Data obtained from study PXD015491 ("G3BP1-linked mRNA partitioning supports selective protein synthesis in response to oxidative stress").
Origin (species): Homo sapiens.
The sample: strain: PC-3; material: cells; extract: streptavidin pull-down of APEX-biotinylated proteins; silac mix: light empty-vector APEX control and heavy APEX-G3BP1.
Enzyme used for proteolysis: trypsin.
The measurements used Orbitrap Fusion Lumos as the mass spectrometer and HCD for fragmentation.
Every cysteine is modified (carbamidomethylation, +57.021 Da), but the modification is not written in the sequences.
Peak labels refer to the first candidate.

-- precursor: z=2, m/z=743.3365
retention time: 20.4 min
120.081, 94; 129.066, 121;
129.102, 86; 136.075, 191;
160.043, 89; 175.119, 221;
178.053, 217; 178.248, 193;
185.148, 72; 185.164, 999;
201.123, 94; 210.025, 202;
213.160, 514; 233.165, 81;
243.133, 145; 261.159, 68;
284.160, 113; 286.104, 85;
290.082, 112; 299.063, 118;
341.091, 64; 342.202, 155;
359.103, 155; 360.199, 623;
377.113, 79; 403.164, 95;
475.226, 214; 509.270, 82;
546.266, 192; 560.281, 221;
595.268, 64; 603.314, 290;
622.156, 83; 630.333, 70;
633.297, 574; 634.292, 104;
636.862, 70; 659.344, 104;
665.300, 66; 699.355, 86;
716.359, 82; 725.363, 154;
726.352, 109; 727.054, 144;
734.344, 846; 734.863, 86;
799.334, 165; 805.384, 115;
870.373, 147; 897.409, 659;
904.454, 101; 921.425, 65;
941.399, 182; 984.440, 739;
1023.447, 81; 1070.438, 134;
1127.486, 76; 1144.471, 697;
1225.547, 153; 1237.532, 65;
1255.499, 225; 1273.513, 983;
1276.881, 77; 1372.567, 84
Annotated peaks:
175.119	y1
360.199	y3
475.226	y4
546.266	y5
633.297	y6
734.344	y7
897.409	y8
984.440	y9
1144.471	y10
1273.513	y11
213.160	b2
342.202	b3
1255.499	y11-18
185.164	a2
243.133	internal IE
290.082	internal EC
359.103	internal ECS-18
377.113	internal ECS
403.164	internal IEC
136.075	immonium Y
ID: VIECSYTSADGQR, probability 99%
Mods: only the fixed ones
Theoretical neutral mass: 1484.6566 Da
Matched intensity: 63%
Protein's organism: Homo sapiens
Residues whose order the peaks leave open: V1-I2, G11-Q12